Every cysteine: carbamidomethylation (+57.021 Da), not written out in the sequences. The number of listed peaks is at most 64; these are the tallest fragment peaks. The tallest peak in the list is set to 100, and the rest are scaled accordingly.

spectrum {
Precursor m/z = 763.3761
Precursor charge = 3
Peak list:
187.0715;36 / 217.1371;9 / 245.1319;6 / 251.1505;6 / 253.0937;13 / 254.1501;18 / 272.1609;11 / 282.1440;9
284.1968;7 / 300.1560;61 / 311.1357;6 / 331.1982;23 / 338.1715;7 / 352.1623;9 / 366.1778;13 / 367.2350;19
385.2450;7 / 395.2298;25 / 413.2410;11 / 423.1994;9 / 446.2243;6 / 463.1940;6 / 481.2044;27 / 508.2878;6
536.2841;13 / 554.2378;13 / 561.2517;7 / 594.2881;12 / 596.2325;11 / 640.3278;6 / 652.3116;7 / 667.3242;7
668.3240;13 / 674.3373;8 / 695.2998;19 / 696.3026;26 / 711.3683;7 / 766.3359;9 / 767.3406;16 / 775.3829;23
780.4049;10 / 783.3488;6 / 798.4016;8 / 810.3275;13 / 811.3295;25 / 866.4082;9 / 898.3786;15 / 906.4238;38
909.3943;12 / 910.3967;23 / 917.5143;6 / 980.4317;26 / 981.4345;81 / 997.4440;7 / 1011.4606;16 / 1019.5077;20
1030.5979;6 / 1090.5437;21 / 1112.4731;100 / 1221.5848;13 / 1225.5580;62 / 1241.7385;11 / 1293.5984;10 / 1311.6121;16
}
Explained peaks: 311.14 = b3, 331.20 = y3, 446.22 = y4, 481.20 = b5-H2O, 561.25 = y5, 594.29 = b6-H2O, 674.34 = y6, 711.37 = b7, 775.38 = y7, 906.42 = y8, 1019.51 = y9, 1090.54 = y10, 1221.58 = y11
Top hit: [Formyl]-QPGSTIVAGDIMAIMTLDDPSK
How sure: fairly confident
Close rivals: nothing close
Theoretical neutral mass: 2287.1076 Da
Mass error: -0.5 ppm
Backbone bonds with an ion: 11 of 21
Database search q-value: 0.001
Stretches of unproven order: Q1-G3, S4-V7, A8-I11, P20-K22

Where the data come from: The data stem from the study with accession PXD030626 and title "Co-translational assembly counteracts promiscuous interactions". The material is from Saccharomyces cerevisiae. Conditions of this sample: material: affinity pull-down eluate. Digestion of the proteins employed trypsin. The data come from Orbitrap Fusion Lumos. Note that fragments of known charge are reported as if singly charged.